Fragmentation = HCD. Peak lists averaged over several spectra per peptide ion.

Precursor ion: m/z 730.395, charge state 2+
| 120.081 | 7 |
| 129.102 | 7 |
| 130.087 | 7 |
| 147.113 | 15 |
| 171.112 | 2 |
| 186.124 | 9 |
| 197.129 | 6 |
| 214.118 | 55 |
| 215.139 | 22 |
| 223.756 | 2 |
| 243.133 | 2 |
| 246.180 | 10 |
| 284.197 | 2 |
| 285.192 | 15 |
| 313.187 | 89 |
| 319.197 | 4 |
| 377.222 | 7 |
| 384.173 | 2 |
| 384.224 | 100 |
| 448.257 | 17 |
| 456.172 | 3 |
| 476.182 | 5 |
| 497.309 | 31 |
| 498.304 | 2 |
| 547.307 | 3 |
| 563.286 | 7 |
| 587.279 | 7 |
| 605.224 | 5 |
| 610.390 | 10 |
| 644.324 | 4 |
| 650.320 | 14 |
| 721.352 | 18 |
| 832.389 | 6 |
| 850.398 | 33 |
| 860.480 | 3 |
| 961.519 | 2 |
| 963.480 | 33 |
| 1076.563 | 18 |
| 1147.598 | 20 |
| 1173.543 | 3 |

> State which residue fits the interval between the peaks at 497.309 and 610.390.
A gap of 113.081 fits leucine or isoleucine (L/I), residue mass 113.084.

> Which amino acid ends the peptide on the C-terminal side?
K (lysine).

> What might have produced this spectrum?
[+43.0058]-GLVALIEASDAMVK (firm)

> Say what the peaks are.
{"129.102": "y1-H2O", "130.087": "y1-NH3", "147.113": "y1", "171.112": "internal-VA", "186.124": "a2", "214.118": "b2", "215.139": "internal-IE-CO", "243.133": "internal-IE", "246.180": "y2", "284.197": "internal-LVA", "285.192": "a3", "313.187": "b3", "377.222": "y3", "384.224": "b4", "448.257": "y4", "497.309": "b5", "498.304": "b5 iso1", "563.286": "y5", "610.390": "b6", "650.320": "y6", "721.352": "y7", "832.389": "y8-H2O", "850.398": "y8", "963.480": "y9", "1076.563": "y10", "1147.598": "y11"}